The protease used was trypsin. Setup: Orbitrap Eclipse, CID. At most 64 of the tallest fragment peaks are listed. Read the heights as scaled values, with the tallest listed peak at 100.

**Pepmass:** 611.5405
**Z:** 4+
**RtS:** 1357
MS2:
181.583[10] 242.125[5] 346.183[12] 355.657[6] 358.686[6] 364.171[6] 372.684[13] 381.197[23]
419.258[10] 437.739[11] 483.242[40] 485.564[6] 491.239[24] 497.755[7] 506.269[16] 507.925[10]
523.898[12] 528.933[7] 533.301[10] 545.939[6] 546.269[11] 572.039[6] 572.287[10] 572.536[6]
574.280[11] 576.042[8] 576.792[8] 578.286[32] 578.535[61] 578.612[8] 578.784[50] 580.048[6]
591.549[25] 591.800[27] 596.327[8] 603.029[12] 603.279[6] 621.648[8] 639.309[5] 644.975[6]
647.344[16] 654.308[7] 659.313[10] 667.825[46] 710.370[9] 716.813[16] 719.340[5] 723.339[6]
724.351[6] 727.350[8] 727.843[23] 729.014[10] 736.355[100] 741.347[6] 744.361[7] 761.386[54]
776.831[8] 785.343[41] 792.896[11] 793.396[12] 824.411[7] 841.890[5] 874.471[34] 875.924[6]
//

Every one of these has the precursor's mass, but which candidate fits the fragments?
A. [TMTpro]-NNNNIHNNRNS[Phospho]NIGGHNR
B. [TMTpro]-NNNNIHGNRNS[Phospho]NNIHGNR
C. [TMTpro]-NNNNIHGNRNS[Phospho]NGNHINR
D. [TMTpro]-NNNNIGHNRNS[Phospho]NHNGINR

Chosen: B ([TMTpro]-NNNNIHGNRNS[Phospho]NNIHGNR). Matched b and y ions stand at 13 for A, 18 for B, 13 for C and 11 for D.

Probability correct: 0.99
Matched peaks:
* 346.183 = y3
* 483.242 = y4
* 242.125 = y4 2+
* 596.327 = y5
* 710.370 = y6
* 824.411 = y7
* 716.813 = y12 2+
* 785.343 = y13 2+
* 523.898 = y13 3+
* 841.890 = y14 2+
* 419.258 = b1
* 533.301 = b2
* 647.344 = b3
* 761.386 = b4
* 874.471 = b5
* 506.269 = b6 2+
* 591.800 = b8 2+
* 654.308 = b14 3+
* 639.309 = y11-H3PO4 2+
* 667.825 = y12-H3PO4 2+
* 736.355 = y13-H3PO4 2+
* 776.831 = y13-NH3 2+
* 792.896 = y14-H3PO4 2+
* 744.361 = b4-NH3
* 497.755 = b6-NH3 2+
* 793.396 = y14-H3PO4 2+ isotope